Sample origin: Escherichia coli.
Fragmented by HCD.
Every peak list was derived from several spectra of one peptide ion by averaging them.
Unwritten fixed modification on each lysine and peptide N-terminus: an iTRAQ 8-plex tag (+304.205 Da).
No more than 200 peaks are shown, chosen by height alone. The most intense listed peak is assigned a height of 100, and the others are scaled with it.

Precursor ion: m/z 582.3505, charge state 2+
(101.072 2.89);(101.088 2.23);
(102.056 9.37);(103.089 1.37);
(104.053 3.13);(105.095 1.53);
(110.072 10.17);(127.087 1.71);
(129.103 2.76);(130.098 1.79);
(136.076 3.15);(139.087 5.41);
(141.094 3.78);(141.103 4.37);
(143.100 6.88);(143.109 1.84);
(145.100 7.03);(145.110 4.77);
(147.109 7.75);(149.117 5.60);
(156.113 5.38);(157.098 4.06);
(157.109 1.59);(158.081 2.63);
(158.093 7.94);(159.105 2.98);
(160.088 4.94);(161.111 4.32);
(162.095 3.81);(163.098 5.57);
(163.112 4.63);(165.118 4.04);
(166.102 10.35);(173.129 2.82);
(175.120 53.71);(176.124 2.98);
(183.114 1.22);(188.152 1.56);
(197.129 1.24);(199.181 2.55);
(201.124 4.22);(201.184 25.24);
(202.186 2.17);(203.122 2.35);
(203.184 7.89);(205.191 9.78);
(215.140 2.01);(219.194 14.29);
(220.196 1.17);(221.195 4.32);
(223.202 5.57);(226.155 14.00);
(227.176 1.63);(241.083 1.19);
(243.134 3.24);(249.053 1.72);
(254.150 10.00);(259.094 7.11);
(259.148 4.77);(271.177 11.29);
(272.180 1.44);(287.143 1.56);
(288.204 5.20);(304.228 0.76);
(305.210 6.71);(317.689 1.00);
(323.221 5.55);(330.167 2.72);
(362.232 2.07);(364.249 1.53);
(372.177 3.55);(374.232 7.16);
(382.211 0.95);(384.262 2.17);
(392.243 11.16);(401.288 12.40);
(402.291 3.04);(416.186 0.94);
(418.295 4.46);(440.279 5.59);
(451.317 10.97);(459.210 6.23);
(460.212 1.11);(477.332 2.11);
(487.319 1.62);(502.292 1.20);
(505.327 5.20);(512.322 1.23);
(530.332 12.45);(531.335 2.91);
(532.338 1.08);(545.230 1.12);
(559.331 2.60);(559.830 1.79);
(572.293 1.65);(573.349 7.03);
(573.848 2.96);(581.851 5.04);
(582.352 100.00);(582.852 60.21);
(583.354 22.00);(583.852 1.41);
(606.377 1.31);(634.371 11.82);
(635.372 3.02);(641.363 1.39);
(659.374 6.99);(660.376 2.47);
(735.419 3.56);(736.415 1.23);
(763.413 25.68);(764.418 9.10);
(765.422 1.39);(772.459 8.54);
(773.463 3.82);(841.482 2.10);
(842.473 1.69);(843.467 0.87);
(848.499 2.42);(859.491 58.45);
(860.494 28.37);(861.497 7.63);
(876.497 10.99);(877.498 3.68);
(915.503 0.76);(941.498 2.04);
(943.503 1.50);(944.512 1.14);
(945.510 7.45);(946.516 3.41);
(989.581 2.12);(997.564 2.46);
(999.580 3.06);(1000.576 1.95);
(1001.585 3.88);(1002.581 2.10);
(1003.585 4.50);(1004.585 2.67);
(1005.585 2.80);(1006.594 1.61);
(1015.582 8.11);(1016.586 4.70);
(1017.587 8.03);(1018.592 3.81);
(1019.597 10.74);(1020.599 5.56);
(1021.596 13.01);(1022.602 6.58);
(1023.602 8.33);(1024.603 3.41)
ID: SLEEIIR [99%]
Intensity explained: 46%
From protein: Superoxide dismutase [Fe] (sodB, P0AGD3)
Protein positions: 52-58
Species: Escherichia coli
Stretches of unproven order: none
Labelled peaks:
102.06  Imm-E
157.11  y1-H2O+
158.09  y1-NH3+
175.12  y1+
176.12  y1+ isotope
271.18  y2-NH3+
272.18  y2-NH3+ isotope
288.20  y2+
305.21  cleaved tag
364.25  a1+
372.18  int(LEE)
384.26  y3-NH3+
392.24  b1+
401.29  y3+
402.29  y3+ isotope
477.33  a2+
487.32  b2-H2O+
505.33  b2+
512.32  y4-H2O+
530.33  y4+
531.34  y4+ isotope
532.34  y4+ 2nd isotope
573.35  prec-H2O++
573.85  prec-H2O++ isotope
582.35  prec++
582.85  prec++ isotope
583.35  prec++ 2nd isotope
583.85  prec++ 3rd isotope
606.38  a3+
634.37  b3+
635.37  b3+ isotope
641.36  y5-H2O+
659.37  y5+
660.38  y5+ isotope
735.42  a4+
736.42  a4+ isotope
763.41  b4+
764.42  b4+ isotope
765.42  b4+ 2nd isotope
772.46  y6+
773.46  y6+ isotope
848.50  a5+
876.50  b5+
877.50  b5+ isotope
989.58  b6+